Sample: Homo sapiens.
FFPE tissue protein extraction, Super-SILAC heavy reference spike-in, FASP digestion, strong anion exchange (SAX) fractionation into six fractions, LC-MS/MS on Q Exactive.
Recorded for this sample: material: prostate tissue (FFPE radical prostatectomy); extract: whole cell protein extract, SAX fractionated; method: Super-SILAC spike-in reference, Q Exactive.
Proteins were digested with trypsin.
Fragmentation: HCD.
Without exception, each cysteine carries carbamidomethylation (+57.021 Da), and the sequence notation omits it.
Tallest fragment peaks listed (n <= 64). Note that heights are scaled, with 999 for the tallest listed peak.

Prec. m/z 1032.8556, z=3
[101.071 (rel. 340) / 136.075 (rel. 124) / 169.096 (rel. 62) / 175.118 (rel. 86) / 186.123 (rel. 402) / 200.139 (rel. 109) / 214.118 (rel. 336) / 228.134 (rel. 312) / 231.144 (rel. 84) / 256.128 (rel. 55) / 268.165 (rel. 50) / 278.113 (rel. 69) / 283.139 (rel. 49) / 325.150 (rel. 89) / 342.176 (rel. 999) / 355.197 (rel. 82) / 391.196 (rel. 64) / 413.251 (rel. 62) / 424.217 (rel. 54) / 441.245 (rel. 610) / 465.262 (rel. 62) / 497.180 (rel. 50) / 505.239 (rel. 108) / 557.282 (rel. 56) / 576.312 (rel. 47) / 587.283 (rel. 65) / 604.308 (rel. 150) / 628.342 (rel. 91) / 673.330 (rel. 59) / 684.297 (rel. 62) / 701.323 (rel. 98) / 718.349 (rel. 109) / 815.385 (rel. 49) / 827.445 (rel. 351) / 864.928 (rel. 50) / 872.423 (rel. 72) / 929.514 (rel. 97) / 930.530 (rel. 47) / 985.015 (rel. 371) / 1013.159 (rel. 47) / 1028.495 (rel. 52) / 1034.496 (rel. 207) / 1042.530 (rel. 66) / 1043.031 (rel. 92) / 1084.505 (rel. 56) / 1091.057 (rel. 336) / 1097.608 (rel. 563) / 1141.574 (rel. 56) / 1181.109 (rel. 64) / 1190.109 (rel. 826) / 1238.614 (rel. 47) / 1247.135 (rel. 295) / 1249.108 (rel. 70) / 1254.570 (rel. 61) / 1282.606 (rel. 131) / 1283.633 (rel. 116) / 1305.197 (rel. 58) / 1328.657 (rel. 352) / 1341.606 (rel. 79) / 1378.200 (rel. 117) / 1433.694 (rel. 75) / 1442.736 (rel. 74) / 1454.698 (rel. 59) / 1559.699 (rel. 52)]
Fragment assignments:
175.118	y1+
929.514	y8+
465.262	y8++
1097.608	y10+
827.445	y14++
985.015	y17++
1042.530	y18++
1091.057	y19++
1141.574	y20++
1190.109	y21++
1247.135	y22++
1378.200	y24++
214.118	b2+
342.176	b3+
441.245	b4+
604.308	b5+
718.349	b6+
1328.657	b12+
1181.109	y21-H2O++
1238.614	y22-NH3++
325.150	b3-NH3+
424.217	b4-NH3+
587.283	b5-NH3+
701.323	b6-NH3+
186.123	a2+
413.251	a4+
576.312	a5+
169.096	internal PA
200.139	internal VQ-CO
228.134	internal VQ
278.113	internal YN
391.196	internal QVY
505.239	internal QVYN
557.282	internal DVRW
101.071	Imm-Q
136.075	Imm-Y
1043.031	y18++ iso1
Suggested sequence: NVQVYNPTPN(deam)SLDVRWDPAPGPVLQYR (99%)
Modified residues: deamidation on N10
Error: -0.5 ppm
Taxon: Homo sapiens
Precursor neutral mass: 3095.545 Da
Order not fixed by the main ion series: N1-V2, S11-L12, V14-D17, P18-A19, P20-Y26